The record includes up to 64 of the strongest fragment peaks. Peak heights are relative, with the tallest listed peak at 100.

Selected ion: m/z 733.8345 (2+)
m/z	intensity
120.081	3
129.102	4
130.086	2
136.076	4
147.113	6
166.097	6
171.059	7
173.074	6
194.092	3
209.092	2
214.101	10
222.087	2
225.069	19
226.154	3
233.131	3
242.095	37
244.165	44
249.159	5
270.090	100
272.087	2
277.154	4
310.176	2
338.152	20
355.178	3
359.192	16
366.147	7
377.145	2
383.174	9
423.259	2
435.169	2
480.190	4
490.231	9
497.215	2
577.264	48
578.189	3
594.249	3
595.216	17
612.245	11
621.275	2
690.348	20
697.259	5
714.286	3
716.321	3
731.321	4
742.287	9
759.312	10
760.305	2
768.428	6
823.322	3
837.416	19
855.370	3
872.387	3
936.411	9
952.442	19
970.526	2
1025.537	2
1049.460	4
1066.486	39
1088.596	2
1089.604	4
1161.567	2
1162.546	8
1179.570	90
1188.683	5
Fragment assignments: imm F 120.081, y1-H2O 129.102, y1-NH3 130.086, y1 147.113, y2-H2O 226.154, y2 244.165, b2-H2O 270.090, y3 359.192, internal NDF 377.145, b3-H2O 383.174, y4 490.231, b4-H2O 497.215, y5 577.264, b5-H2O 612.245, y6 690.348, b6-H2O 759.312, y7 837.416, b7-H2O 872.387, y8 952.442, y9-NH3 1049.460, y9 1066.486, y10-H2O 1161.567, y10-NH3 1162.546, y10 1179.570
Sequences that fit:
1. (+42.01)-MNLNDFISMDPK	firm, 99%
Mods: acetylation on the N-terminus
Monoisotopic mass: 1465.6581 Da
Share of listed intensity explained: 67%
Protein match: Protein N-terminal glutamine amidohydrolase (NTAQ1, Q96HA8)
Location: 173-184
Taxon: Homo sapiens
Precursor neutral mass: 1465.654 Da
Order taken from the database: M1-N2

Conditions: Species of origin: Homo sapiens. Proteins were subjected to digestion with trypsin. Fragmentation used: HCD.